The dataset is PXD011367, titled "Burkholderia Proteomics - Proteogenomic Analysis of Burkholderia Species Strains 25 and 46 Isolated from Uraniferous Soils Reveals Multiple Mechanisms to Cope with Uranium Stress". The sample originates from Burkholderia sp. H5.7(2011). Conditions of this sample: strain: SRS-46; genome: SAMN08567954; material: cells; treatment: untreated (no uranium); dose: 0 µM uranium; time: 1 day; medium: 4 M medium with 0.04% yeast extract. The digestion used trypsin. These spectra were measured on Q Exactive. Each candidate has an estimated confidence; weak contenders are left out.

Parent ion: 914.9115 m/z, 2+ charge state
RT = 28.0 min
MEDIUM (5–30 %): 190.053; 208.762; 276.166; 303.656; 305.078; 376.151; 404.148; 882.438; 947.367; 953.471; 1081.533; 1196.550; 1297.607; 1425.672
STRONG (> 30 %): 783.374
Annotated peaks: 276.166 y(2)+ +TR, 783.374 y(7)+, 882.438 y(8)+ +V, 953.471 y(9)+ +A, 1081.533 y(10)+ +Q, 1196.550 y(11)+ +D, 1297.607 y(12)+ +T, 1425.672 y(13)+ +Q, 190.053 b(1)+ +(ac)-M(ox), 305.078 b(2)+ +D, 404.148 b(3)+ +V, 947.367 b(8)+, 376.151 a(3)+
Suggested sequence: (ac)-M(ox)DVQTDQAVPSAHDTR
Est. probability: 99%
PTMs: acetylation on the N-terminus and oxidation on M1; Matched intensity: 90%; Bond coverage: 10 of 15; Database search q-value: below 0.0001; Neutral mass: 1827.808 Da; Residues the ladder does not order: P10-D14, T15-R16